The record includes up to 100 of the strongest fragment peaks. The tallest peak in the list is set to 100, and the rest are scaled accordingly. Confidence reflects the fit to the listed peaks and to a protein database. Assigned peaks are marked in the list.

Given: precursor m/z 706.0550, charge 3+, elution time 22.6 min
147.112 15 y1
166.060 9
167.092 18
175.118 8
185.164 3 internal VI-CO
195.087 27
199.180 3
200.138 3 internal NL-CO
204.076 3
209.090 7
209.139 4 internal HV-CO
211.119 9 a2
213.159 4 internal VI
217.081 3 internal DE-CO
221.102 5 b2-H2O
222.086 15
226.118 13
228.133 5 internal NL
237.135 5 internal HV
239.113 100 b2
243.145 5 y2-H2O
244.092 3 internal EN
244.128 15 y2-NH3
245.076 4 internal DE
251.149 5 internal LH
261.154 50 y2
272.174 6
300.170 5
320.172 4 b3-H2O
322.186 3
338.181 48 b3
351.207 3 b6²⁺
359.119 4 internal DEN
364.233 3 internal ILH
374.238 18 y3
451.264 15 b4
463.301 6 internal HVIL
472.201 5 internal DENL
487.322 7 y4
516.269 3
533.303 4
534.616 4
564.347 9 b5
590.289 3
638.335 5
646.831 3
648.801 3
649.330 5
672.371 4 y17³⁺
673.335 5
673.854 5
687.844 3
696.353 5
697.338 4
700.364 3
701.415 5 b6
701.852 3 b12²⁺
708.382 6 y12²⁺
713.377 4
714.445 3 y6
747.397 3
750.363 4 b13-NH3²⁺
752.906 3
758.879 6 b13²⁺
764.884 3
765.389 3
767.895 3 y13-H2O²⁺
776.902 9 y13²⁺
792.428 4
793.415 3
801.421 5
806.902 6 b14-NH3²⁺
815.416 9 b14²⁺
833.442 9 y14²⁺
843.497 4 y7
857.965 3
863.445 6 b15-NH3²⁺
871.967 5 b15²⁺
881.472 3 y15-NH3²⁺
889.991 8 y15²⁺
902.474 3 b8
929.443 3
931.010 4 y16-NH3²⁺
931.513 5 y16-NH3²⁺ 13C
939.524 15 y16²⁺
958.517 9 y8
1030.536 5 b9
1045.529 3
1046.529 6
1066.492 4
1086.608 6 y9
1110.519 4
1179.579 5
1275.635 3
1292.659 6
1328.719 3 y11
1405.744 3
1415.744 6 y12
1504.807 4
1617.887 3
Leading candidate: THVILHSNQKDENLLINK 0.99
Modified residues: none
Chemical formula: C92H154N28O29
Calculated monoisotopic mass: 2115.1437 Da
Precursor error: -0.2 ppm
Intensity explained: 67%
Cleavages seen: 17 of 17
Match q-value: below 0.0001
From protein: Calreticulin (PHATRDRAFT_41172, B7GDH4)
Precursor neutral mass: 2115.143 Da

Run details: Taxon: Phaeodactylum tricornutum. Conditions of this sample: material: cells. The digest was prepared with trypsin. Instrument = Q Exactive Plus.